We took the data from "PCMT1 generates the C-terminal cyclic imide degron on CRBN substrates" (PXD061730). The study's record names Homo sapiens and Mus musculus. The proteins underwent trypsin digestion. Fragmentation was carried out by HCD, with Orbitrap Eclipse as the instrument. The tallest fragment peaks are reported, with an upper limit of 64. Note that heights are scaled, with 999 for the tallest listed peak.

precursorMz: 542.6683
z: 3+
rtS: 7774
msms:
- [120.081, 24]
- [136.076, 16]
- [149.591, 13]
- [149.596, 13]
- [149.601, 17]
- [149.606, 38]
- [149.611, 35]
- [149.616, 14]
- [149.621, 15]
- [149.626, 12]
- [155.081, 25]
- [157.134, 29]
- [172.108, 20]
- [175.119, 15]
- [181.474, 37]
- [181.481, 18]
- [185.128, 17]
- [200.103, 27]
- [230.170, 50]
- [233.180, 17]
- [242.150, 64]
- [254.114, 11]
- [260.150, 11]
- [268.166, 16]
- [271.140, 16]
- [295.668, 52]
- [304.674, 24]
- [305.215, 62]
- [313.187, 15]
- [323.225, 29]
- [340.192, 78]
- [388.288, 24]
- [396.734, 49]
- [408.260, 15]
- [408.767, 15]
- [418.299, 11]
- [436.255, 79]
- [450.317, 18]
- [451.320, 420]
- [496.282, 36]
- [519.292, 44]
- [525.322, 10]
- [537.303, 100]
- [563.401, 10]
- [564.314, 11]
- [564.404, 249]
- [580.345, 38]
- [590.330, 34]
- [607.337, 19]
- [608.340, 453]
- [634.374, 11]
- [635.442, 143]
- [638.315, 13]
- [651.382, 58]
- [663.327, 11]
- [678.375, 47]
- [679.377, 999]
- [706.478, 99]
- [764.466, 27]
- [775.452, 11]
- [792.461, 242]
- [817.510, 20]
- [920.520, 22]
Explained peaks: {"451.320": "y_1", "564.404": "y_2", "635.442": "y_3", "706.478": "y_4", "436.255": "b_1", "537.303": "b_2", "608.340": "b_3", "679.377": "b_4", "792.461": "b_5", "920.520": "b_6", "817.510": "y_5-NH3", "519.292": "b_2-H2O", "590.330": "b_3-H2O", "408.260": "a_1", "580.345": "a_3", "651.382": "a_4", "764.466": "a_5", "157.134": "internal AL-CO", "172.108": "internal QA-CO", "185.128": "internal AL", "200.103": "internal QA", "242.150": "internal LQ", "271.140": "internal QAA", "313.187": "internal ALQ", "305.215": "tag ion"}
Candidate: (tmtpro)-MTAALQAALK(tmtpro), 0.99
Modifications: a TMTpro tag on the N-terminus and a TMTpro tag on K10 | Chemical formula: C60[13C]14H130N14[15N]4O19S | Calculated mass: 1624.9831 Da | Precursor mass error: -0.0 ppm | Intensity explained: 79% | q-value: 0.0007 | Termini: one end was not made by the enzyme | Order not fixed by the main ion series: none